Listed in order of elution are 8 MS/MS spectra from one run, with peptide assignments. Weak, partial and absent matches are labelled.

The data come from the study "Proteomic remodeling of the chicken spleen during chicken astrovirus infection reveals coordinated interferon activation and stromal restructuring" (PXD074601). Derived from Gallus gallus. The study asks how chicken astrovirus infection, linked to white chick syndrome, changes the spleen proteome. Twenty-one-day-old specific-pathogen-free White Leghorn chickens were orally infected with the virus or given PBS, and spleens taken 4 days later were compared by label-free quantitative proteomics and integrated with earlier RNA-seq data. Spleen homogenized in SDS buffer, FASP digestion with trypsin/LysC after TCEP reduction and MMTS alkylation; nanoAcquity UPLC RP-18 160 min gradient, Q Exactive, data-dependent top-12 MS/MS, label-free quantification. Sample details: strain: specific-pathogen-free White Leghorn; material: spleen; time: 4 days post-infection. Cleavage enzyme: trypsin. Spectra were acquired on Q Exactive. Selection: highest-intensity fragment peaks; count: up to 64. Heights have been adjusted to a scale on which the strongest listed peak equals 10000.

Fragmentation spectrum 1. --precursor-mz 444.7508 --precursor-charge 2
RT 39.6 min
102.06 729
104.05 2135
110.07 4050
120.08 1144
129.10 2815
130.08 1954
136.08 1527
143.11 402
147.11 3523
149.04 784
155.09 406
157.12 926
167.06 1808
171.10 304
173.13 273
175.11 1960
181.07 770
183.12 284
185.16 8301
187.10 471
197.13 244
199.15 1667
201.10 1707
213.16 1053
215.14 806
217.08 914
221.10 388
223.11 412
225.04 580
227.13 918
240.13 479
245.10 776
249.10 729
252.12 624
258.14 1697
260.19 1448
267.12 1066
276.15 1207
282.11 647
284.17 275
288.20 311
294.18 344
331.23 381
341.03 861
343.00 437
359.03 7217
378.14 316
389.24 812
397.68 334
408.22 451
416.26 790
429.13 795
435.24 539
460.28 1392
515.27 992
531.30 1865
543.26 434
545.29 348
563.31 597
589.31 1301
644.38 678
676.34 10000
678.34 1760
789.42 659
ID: VISGPPYR, probability 0.70
Precursor neutral mass: 887.487 Da
What each peak is: 136.08: Imm-Y, 213.16: b2, 435.24: y3, 589.31: y5, 676.34: y6, 789.42: y7

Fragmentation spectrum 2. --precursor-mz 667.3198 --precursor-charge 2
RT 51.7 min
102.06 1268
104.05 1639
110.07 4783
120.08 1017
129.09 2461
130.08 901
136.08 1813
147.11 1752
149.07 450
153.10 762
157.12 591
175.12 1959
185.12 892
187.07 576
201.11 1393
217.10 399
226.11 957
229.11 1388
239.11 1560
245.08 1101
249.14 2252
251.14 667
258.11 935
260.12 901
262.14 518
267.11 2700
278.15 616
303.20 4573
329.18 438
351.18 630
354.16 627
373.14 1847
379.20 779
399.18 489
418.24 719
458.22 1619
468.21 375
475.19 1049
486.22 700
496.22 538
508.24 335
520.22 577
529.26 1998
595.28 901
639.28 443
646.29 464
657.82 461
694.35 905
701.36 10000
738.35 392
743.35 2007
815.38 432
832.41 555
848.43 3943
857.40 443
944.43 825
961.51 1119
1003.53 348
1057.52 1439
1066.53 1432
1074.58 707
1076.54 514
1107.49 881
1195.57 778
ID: HESAAVVMETMK selected as M+1, probability 0.90
Precursor neutral mass: 1332.625 Da (M+1 peak)
Order not shown by the fragments: S3-A5
What each peak is: 102.06: Imm-E, 104.05: Imm-M, 110.07: Imm-H, 147.11: y1, 239.11: a2, 267.11: b2, 278.15: y2, 329.18: internal SAAV, 379.20: y3, 496.22: b5, 508.24: y4, 595.28: b6, 639.28: y5, 694.35: b7, 738.35: y6, 1066.53: y10, 1195.57: y11

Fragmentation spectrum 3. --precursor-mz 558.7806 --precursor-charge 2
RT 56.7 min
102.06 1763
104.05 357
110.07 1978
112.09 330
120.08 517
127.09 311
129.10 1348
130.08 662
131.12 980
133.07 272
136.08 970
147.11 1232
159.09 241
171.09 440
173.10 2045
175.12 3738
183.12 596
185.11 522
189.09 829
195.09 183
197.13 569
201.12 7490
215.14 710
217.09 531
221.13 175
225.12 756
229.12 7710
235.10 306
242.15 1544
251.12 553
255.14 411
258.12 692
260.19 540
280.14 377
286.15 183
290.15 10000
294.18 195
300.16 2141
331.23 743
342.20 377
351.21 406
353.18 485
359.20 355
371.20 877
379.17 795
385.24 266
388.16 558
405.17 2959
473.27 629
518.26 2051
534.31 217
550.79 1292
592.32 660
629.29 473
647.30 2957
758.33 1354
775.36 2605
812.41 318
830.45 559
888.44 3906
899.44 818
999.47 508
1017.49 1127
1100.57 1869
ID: unassigned
Precursor neutral mass: 1115.547 Da

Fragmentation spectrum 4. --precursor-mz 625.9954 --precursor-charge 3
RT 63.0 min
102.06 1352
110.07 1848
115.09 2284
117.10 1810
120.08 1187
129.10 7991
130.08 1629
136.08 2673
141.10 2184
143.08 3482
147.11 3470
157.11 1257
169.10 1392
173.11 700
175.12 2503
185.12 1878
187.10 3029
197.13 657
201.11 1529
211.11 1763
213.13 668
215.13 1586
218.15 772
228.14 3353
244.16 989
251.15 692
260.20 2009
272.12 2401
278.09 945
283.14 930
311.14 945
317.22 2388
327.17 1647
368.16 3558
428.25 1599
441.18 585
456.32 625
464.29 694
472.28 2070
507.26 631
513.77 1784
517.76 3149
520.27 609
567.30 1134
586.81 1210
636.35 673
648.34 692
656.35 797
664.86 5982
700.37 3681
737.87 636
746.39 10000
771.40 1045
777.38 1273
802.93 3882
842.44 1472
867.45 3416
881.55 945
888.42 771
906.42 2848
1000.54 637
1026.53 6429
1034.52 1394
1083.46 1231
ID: AAELYGVTHTRPIYER, probability 0.90
Error: +0.3 ppm
Precursor neutral mass: 1874.964 Da
Order not shown by the fragments: T8-E15
What each peak is: 102.06: Imm-E, 110.07: Imm-H, 115.09: a2, 136.08: Imm-Y, 157.11: y1-H2O, 175.12: y1, 272.12: b3, 586.81: y9++, 636.35: y10++, 656.35: y11-NH3++, 664.86: y11++, 737.87: y12-NH3++, 746.39: y12++, 802.93: y13++, 867.45: y14++

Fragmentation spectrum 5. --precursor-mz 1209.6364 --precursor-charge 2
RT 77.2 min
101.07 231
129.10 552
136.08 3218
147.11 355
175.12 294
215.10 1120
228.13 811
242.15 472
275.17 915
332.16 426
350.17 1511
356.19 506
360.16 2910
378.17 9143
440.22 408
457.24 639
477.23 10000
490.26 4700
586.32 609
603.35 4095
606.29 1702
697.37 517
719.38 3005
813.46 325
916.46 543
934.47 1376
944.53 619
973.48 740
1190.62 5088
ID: no peptide assigned
Precursor neutral mass: 2417.258 Da

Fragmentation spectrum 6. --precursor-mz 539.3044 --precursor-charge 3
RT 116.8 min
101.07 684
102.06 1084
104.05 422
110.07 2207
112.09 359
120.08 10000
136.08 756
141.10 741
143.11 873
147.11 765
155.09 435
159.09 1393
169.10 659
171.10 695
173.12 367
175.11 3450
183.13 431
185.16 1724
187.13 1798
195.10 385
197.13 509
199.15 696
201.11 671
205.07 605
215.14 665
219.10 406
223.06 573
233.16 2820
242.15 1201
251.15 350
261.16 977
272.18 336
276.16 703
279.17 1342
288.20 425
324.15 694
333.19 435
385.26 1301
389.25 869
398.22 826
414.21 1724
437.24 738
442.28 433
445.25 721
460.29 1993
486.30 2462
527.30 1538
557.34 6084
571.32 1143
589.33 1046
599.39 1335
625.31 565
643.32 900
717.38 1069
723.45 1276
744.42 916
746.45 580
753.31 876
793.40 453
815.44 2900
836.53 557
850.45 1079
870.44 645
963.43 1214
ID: no reliable match
Precursor neutral mass: 1614.891 Da

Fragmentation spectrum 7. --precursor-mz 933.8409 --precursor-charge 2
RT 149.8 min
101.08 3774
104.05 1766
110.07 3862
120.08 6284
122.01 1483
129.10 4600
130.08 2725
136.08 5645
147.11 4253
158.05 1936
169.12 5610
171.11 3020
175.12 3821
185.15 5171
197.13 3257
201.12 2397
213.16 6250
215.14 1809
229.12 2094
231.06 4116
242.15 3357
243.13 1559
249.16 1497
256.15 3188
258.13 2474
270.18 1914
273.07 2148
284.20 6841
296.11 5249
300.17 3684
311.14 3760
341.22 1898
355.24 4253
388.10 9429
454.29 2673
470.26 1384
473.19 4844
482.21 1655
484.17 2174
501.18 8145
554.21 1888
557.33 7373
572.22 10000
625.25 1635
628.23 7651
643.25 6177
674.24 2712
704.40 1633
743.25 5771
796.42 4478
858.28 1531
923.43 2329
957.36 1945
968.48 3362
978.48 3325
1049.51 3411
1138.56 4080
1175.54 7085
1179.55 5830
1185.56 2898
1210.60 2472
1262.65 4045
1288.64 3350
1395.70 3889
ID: no reliable match
Precursor neutral mass: 1865.667 Da

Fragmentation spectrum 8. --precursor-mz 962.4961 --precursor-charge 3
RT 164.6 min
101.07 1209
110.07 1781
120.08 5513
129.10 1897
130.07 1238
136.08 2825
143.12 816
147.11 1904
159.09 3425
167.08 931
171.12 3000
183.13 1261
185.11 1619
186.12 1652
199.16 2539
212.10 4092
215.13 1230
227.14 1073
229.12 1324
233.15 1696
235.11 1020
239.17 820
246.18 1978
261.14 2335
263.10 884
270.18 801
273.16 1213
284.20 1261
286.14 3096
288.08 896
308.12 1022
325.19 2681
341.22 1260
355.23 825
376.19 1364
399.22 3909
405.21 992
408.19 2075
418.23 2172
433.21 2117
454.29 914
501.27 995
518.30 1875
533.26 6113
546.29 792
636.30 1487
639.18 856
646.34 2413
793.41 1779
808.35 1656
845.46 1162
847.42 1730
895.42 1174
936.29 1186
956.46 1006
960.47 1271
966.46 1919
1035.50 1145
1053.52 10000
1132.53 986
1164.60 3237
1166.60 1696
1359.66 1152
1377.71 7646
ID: unknown
Precursor neutral mass: 2884.466 Da